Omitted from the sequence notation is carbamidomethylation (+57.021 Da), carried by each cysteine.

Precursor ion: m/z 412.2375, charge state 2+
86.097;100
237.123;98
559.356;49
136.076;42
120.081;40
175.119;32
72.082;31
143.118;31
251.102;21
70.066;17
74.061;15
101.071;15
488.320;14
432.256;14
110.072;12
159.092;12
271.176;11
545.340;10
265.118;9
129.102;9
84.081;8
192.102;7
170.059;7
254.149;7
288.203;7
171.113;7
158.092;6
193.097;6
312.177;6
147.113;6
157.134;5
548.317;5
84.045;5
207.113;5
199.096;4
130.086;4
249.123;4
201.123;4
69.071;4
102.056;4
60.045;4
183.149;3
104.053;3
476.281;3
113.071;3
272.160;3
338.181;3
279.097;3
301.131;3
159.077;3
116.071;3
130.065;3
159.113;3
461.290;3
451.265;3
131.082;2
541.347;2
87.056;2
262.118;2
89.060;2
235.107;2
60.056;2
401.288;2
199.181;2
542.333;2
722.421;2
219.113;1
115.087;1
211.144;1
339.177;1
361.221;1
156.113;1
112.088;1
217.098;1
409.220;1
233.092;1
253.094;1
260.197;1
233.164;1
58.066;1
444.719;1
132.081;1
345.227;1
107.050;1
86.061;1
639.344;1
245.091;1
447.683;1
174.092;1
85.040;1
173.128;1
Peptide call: TYASILR
Match probability: 35%
Close rivals: TYASLIR (30%); TYASLLR (30%)
Observed mass: 822.460 Da
Annotated peaks (top candidate): 60.045 is imm. S; 74.061 is a1; 86.097 is imm. L/I; 112.088 is imm. R-NH3; 131.082 is internal AS-CO; 136.076 is imm. Y; 158.092 is y1-NH3; 159.077 is internal AS; 173.128 is internal SI-CO; 175.119 is y1; 201.123 is internal SI; 207.113 is internal YA-CO; 235.107 is internal YA; 237.123 is a2; 254.149 is internal ASI-H2O; 265.118 is b2; 271.176 is y2-NH3; 272.160 is internal ASI; 288.203 is y2; 401.288 is y3; 488.320 is y4; 541.347 is y5-H2O; 542.333 is y5-NH3; 559.356 is y5; 722.421 is y6

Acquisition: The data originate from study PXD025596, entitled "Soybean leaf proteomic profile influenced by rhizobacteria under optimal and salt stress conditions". Sample organism: Glycine max. The sample: material: leaf; setting: growth chamber, vermiculite; time: 28 days after planting. Protein cleavage by trypsin. The instrument was Q Exactive HF.